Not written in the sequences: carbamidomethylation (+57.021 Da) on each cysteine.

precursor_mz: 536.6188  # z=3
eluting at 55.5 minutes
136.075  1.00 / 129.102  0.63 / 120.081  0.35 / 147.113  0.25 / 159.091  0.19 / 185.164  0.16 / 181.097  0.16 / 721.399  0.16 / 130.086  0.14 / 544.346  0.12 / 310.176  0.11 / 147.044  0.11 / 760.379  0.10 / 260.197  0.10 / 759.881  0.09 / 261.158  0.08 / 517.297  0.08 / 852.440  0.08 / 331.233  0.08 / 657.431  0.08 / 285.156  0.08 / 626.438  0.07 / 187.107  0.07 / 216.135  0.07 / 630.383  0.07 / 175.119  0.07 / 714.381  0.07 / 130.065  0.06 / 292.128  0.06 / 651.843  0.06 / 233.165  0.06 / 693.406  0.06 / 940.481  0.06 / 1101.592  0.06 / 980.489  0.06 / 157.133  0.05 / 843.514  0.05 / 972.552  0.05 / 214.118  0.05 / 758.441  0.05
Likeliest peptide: YQSKEEWINVAIK
Est. probability: 99%
Lower-ranked matches: none
Formula: C74H114N18O22
Theoretical neutral mass: 1606.8355 Da
Share of listed intensity explained: 58%
Bond coverage: 9 of 12
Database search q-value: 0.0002
Protein: O-methyltransferase (Ferpe_2040, H9UEZ4)
Protein positions: 166-178
Protein's organism: Fervidobacterium pennivorans
Measured neutral mass: 1606.835 Da
Order not fixed by the main ion series: Y1-Q2, S3-K4, N9-V10
Marked peaks: y_1 at 147.113, y_2 at 260.197, y_3 at 331.233, y_5 at 544.346, y_6 at 657.431, y_7 at 843.514, y_8 at 972.552, y_9 at 1101.592, b_2 at 292.128, y_1-H2O at 129.102, y_1-NH3 at 130.086, y_12-NH3++ at 714.381, NV internal at 214.118, SK internal at 216.135, NVA internal at 285.156, immonium Y at 136.075, immonium W at 159.091

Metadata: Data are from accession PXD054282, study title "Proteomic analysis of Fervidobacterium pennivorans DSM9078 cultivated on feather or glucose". The origin of the sample is Fervidobacterium pennivorans DSM 9078. Peptides were produced with trypsin as the protease. Acquired on Orbitrap Exploris 480.